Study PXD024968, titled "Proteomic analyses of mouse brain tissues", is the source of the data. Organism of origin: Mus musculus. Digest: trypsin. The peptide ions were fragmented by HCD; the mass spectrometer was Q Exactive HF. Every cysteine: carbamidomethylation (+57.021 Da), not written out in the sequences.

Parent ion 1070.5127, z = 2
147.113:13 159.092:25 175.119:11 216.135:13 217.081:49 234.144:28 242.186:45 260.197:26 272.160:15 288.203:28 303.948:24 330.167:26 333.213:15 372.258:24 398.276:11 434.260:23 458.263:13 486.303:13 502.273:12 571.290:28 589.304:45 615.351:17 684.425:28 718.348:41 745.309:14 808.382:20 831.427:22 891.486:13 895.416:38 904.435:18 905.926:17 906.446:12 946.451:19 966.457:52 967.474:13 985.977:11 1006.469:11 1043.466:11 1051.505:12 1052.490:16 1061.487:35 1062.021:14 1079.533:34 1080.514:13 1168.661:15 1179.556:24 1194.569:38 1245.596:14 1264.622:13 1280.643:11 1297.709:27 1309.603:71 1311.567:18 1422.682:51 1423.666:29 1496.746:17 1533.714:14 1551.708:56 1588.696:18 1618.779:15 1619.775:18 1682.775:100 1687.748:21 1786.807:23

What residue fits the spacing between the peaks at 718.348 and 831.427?
Subtraction gives 113.079, which matches the residue mass of leucine or isoleucine (L/I) (113.084).

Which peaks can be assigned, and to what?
{"y1": 147.113, "y2-H2O": 216.135, "b2": 217.081, "y2": 234.144, "internal LK": 242.186, "internal LAS": 272.160, "b3": 330.167, "y3": 333.213, "y4": 434.260, "b4": 458.263, "b5-H2O": 571.290, "b5": 589.304, "b6": 718.348, "y7": 808.382, "b7": 831.427, "y8": 895.416, "y16++": 905.926, "b8": 946.451, "y9": 966.457, "b9-H2O": 1043.466, "b9": 1061.487, "y10": 1079.533, "y11": 1194.569, "b11": 1245.596, "y12": 1309.603, "y13": 1422.682, "y14-H2O": 1533.714, "y14": 1551.708, "y15": 1682.775}

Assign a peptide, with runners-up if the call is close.
SELKMEIDDLASNMETVSK (prob. 99%)

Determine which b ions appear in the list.
b2, b3, b4, b5, b6, b7, b8, b9 and b11.

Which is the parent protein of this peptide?
Myosin-4 (Myh4, Q5SX39), residues 1226 to 1244.

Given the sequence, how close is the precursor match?
Compared with the calculated m/z (1070.5110), the error amounts to +1.5 ppm.

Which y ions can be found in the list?
y1, y2, y3, y4, y7, y8, y9, y10, y11, y12, y13, y14, y15 and y16.